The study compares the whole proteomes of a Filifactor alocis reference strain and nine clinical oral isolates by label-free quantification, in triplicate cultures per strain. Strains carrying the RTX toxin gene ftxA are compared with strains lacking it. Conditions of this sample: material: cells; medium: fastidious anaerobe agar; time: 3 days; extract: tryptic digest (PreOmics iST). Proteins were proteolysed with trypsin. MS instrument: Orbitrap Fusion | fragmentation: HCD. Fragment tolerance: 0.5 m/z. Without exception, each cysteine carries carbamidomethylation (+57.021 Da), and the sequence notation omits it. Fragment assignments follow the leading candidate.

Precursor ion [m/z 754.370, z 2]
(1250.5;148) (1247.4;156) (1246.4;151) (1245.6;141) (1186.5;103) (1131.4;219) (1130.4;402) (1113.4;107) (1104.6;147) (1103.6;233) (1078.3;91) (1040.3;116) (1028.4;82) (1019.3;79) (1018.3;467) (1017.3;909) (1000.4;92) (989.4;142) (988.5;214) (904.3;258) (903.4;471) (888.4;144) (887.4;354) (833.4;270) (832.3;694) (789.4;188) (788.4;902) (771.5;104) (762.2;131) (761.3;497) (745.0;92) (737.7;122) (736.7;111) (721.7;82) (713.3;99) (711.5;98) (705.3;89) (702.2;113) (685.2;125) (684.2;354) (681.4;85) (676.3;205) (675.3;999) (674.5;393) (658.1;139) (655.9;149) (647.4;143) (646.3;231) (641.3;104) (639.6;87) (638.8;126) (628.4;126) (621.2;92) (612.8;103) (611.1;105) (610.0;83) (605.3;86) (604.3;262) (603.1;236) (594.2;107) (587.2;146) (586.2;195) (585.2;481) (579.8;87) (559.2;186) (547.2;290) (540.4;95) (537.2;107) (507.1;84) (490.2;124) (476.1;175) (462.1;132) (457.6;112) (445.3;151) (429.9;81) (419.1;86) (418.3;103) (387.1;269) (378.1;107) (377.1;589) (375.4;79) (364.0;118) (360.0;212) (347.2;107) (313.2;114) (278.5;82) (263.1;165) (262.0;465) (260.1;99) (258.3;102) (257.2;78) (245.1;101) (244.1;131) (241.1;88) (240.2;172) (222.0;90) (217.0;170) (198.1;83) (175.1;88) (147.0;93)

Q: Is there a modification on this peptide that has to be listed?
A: Yes, it is modified: oxidation on M3.

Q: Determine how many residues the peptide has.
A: Its length is 13 residues.

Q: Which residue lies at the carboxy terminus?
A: Lysine (K)

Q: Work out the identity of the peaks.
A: 147.0 y(1), 260.1 y(2), 476.1 y(4), 604.3 y(5), 675.3 y(6), 788.4 y(7), 887.4 y(8), 988.5 y(9), 1103.6 y(10), 1250.5 y(11), 621.2 b(5), 387.1 b(3)-H2O, 603.1 b(5)-H2O, 377.1 a(3), 605.3 y(5) M+1, 676.3 y(6) M+1, 789.4 y(7) M+1, 888.4 y(8) M+1, 989.4 y(9) M+1, 1104.6 y(10) M+1

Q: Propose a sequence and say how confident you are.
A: EQM[Oxidation]DTVIAQSEIK - 99%